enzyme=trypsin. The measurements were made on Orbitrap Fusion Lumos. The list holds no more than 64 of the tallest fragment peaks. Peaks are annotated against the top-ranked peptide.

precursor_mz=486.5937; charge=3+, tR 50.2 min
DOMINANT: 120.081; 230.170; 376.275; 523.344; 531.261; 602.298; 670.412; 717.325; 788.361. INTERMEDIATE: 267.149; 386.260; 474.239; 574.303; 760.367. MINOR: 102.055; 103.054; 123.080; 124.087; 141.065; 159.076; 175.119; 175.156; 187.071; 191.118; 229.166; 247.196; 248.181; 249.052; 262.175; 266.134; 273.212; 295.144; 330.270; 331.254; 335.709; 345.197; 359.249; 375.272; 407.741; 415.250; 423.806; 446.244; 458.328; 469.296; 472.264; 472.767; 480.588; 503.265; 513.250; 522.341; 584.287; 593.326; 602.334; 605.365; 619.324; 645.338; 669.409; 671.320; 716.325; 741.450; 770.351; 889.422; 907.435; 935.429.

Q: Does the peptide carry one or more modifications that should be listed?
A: Yes. On the peptide: a TMT 6/10/11-plex tag on the N-terminus, deamidation on N5 and a TMT 6/10/11-plex tag on K9.

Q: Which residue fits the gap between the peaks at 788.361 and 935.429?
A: The interval measures 147.068 and matches phenylalanine (F), residue mass 147.068.

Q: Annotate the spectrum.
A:
- E immonium, 102.06
- F immonium, 120.08
- internal EG-CO, 159.08
- internal EG, 187.07
- tag ion, 230.17
- y2++, 262.18
- internal FF-CO, 267.15
- internal FF, 295.14
- y3++, 335.71
- b1+, 345.20
- y1-NH3+, 359.25
- y1+, 376.28
- a2+, 446.24
- b2+, 474.24
- precursor-H2O+++, 480.59
- a3+, 503.27
- b3-H2O+, 513.25
- y2+, 523.34
- b3+, 531.26
- a4+, 574.30
- b4-H2O+, 584.29
- b4+, 602.30
- y3+, 670.41
- b5+, 717.33
- y4+, 741.45
- a6+, 760.37
- b6-H2O+, 770.35
- b6+, 788.36
- a7+, 907.44
- b7+, 935.43

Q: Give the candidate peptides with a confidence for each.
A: (tmt)-DEGAN(deam)AFFK(tmt)
Conf.: 99%
Other candidates: none

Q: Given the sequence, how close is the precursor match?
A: By calculation the m/z is 486.5941, which means an error of -0.8 ppm.